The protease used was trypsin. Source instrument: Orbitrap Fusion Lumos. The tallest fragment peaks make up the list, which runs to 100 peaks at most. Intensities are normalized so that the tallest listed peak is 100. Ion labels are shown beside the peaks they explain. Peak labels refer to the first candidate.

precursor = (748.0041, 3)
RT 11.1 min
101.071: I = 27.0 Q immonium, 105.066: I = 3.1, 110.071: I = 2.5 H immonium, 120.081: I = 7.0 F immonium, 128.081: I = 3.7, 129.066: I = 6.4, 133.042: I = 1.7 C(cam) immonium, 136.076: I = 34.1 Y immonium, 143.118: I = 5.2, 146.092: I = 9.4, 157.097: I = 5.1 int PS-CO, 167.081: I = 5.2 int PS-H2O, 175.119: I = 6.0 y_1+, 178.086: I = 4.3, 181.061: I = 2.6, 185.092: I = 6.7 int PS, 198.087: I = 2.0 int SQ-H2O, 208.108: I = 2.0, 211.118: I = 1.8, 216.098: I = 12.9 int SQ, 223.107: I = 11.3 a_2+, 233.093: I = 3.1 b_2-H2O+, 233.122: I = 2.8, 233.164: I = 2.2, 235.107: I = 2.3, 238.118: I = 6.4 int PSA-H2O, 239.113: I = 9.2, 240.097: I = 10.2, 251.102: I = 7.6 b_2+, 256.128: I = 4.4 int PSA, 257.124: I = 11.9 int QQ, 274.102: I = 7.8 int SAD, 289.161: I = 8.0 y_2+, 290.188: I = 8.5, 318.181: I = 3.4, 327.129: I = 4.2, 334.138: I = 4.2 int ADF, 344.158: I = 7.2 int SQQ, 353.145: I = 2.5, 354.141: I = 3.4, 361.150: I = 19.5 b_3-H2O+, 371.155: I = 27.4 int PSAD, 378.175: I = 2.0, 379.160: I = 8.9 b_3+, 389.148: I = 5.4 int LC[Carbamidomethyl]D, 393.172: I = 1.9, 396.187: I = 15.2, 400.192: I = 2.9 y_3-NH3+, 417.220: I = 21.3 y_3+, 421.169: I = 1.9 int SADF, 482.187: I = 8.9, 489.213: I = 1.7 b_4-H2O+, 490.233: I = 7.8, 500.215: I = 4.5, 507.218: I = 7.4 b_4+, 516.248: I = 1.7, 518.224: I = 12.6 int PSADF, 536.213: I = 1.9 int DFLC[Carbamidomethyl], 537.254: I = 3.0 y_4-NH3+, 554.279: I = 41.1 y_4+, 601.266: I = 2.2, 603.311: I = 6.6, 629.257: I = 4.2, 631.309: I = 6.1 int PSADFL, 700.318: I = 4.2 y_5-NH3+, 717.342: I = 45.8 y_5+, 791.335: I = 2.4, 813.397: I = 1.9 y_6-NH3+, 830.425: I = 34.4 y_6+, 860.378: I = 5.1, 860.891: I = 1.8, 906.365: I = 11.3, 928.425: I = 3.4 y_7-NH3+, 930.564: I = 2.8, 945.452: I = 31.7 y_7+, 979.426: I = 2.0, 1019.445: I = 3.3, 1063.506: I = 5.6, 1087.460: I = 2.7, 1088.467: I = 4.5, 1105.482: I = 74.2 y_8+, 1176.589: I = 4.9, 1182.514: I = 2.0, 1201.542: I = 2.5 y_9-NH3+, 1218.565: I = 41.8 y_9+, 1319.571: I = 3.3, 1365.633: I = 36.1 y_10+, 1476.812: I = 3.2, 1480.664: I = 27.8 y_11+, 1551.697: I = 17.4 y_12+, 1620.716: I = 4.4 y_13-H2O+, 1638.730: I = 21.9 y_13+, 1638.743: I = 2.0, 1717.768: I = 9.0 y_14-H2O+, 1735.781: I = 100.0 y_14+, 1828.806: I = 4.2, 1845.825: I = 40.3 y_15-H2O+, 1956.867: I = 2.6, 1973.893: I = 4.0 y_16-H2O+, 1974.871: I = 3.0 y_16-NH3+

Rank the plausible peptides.
YSQQPSADFLC[Carbamidomethyl]DIYHQNR
Confidence: 99%

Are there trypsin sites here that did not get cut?
Count: 0.

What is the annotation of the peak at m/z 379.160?
m/z 379.160 corresponds to b_3+, i.e. the first 3 residues (YSQ), charge 1+.

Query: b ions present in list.
b2, b3 and b4.

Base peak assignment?
The ion y_14+ accounts for m/z 1735.781: the last 14 residues (PSADFLCDIYHQNR), charge 1+.